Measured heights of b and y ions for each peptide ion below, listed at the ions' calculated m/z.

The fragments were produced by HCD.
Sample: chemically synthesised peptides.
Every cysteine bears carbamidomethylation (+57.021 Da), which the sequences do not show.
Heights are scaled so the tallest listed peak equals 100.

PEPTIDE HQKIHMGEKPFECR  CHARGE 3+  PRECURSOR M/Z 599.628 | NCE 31
(175.12, 8) "y(1)"
(266.12, 29) "b(2)"
(322.68, 8) "b(5)^2"
(335.15, 24) "y(2)"
(354.66, 19) "y(5)^2"
(388.21, 12) "b(6)^2"
(394.22, 5) "b(3)"
(416.72, 5) "b(7)^2"
(418.71, 5) "y(6)^2"
(464.19, 5) "y(3)"
(481.24, 20) "b(8)^2"
(507.30, 4) "b(4)"
(511.74, 2) "y(8)^2"
(545.28, 36) "b(9)^2"
(577.26, 14) "y(9)^2"
(611.26, 11) "y(4)"
(644.36, 8) "b(5)"
(645.79, 21) "y(10)^2"
(702.33, 11) "y(11)^2"
(708.31, 100) "y(5)"
(731.87, 6) "b(12)^2"
(766.38, 38) "y(12)^2"
(775.40, 5) "b(6)"
(830.41, 20) "y(13)^2"
(836.41, 12) "y(6)"
(961.47, 8) "b(8)"
(965.45, 4) "y(7)"
(1022.47, 22) "y(8)"
(1089.56, 2) "b(9)"
(1153.51, 11) "y(9)"
(1290.57, 5) "y(10)"

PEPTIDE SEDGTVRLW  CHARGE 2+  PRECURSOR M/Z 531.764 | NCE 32
(205.10, 6) "y(1)"
(217.08, 38) "b(2)"
(318.18, 3) "y(2)"
(332.11, 7) "b(3)"
(373.18, 1) "b(7)^2"
(474.28, 13) "y(3)"
(573.35, 20) "y(4)"
(674.40, 11) "y(5)"
(731.42, 51) "y(6)"
(745.35, 6) "b(7)"
(846.45, 100) "y(7)"
(858.43, 4) "b(8)"
(975.49, 2) "y(8)"

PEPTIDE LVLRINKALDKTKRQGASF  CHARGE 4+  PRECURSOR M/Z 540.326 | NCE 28
(166.09, 22) "y(1)"
(213.16, 10) "b(2)"
(253.12, 6) "y(2)"
(441.25, 2) "y(12)^3"
(447.74, 2) "y(8)^2"
(454.81, 4) "b(8)^2"
(483.94, 1) "y(13)^3"
(511.79, 7) "y(9)^2"
(568.86, 3) "b(10)^2"
(569.30, 2) "y(10)^2"
(611.69, 3) "y(16)^3"
(625.85, 10) "y(11)^2"
(632.91, 1) "b(11)^2"
(636.06, 7) "b(17)^3"
(649.38, 100) "y(17)^3"
(661.36, 13) "y(12)^2"
(665.07, 12) "b(18)^3"
(682.40, 35) "y(18)^3"
(683.43, 3) "b(12)^2"
(709.47, 1) "b(6)"
(725.41, 2) "y(13)^2"
(894.48, 1) "y(8)"

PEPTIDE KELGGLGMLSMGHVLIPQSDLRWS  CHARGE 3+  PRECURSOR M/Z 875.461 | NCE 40
(106.05, 2) "y(1)"
(258.14, 8) "b(2)"
(292.13, 6) "y(2)"
(371.23, 10) "b(3)"
(428.25, 3) "b(4)"
(448.23, 8) "y(3)"
(485.27, 3) "b(5)"
(559.29, 2) "b(11)^2"
(561.31, 75) "y(4)"
(598.36, 5) "b(6)"
(655.38, 6) "b(7)"
(656.33, 26) "b(13)^2"
(676.34, 5) "y(5)"
(705.87, 4) "b(14)^2"
(763.37, 10) "y(6)"
(786.42, 11) "b(8)"
(891.43, 6) "y(7)"
(899.50, 7) "b(9)"
(986.53, 7) "b(10)"
(988.48, 100) "y(8)"
(1101.57, 19) "y(9)"
(1117.57, 6) "b(11)"
(1174.60, 25) "b(12)"
(1214.65, 24) "y(10)"
(1313.72, 7) "y(11)"

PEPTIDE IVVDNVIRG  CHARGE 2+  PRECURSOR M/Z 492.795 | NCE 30
(213.16, 36) "b(2)"
(232.14, 3) "y(2)"
(312.23, 1) "b(3)"
(345.22, 5) "y(3)"
(386.72, 2) "y(7)^2"
(427.26, 1) "b(4)"
(444.29, 3) "y(4)"
(541.30, 1) "b(5)"
(558.34, 20) "y(5)"
(673.36, 31) "y(6)"
(772.43, 100) "y(7)"
(871.50, 14) "y(8)"

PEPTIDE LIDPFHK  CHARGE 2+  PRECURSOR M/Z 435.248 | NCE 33
(147.11, 12) "y(1)"
(227.18, 13) "b(2)"
(264.65, 4) "y(4)^2"
(284.17, 61) "y(2)"
(322.16, 2) "y(5)^2"
(342.20, 5) "b(3)"
(431.24, 13) "y(3)"
(528.29, 100) "y(4)"
(643.32, 43) "y(5)"
(756.40, 18) "y(6)"

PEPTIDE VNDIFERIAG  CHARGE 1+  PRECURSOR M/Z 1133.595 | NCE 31
(329.15, 27) "b(3)"
(416.26, 27) "y(4)"
(442.23, 12) "b(4)"
(589.30, 4) "b(5)"
(692.37, 7) "y(6)"
(718.34, 5) "b(6)"
(805.46, 100) "y(7)"
(874.44, 25) "b(7)"
(920.48, 8) "y(8)"
(987.53, 5) "b(8)"
(1058.56, 7) "b(9)"

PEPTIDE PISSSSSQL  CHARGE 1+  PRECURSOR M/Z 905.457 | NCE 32
(211.14, 83) "b(2)"
(260.16, 36) "y(2)"
(298.18, 100) "b(3)"
(347.19, 19) "y(3)"
(385.21, 58) "b(4)"
(434.22, 13) "y(4)"
(472.24, 42) "b(5)"
(521.26, 10) "y(5)"
(559.27, 21) "b(6)"
(608.29, 12) "y(6)"
(646.30, 21) "b(7)"
(695.32, 61) "y(7)"
(774.36, 48) "b(8)"
(808.40, 12) "y(8)"

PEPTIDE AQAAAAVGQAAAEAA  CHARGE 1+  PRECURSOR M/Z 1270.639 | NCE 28
(200.10, 7) "b(2)"
(271.14, 16) "b(3)"
(342.18, 16) "b(4)"
(361.17, 3) "y(4)"
(413.21, 30) "b(5)"
(432.21, 6) "y(5)"
(484.25, 75) "b(6)"
(503.25, 4) "y(6)"
(583.32, 92) "b(7)"
(631.30, 9) "y(7)"
(640.34, 49) "b(8)"
(688.33, 22) "y(8)"
(768.40, 54) "b(9)"
(787.39, 16) "y(9)"
(839.44, 100) "b(10)"
(858.43, 10) "y(10)"
(910.47, 59) "b(11)"
(981.51, 30) "b(12)"
(1110.55, 43) "b(13)"
(1181.59, 18) "b(14)"

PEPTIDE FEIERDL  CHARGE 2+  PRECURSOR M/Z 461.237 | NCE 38
(132.10, 16) "y(1)"
(247.13, 6) "y(2)"
(277.12, 18) "b(2)"
(403.23, 24) "y(3)"
(532.27, 81) "y(4)"
(645.36, 100) "y(5)"
(774.40, 44) "y(6)"

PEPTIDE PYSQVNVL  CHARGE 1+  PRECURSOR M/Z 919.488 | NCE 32
(231.17, 2) "y(2)"
(261.12, 44) "b(2)"
(345.21, 2) "y(3)"
(348.16, 43) "b(3)"
(476.21, 100) "b(4)"
(572.34, 2) "y(5)"
(575.28, 59) "b(5)"
(689.33, 40) "b(6)"
(788.39, 28) "b(7)"

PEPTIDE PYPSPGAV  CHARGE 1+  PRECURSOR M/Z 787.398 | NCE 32
(189.12, 3) "y(2)"
(246.14, 2) "y(3)"
(261.12, 26) "b(2)"
(343.20, 100) "y(4)"
(358.18, 4) "b(3)"
(430.23, 8) "y(5)"
(445.21, 10) "b(4)"
(527.28, 38) "y(6)"
(670.32, 2) "b(7)"
(690.35, 9) "y(7)"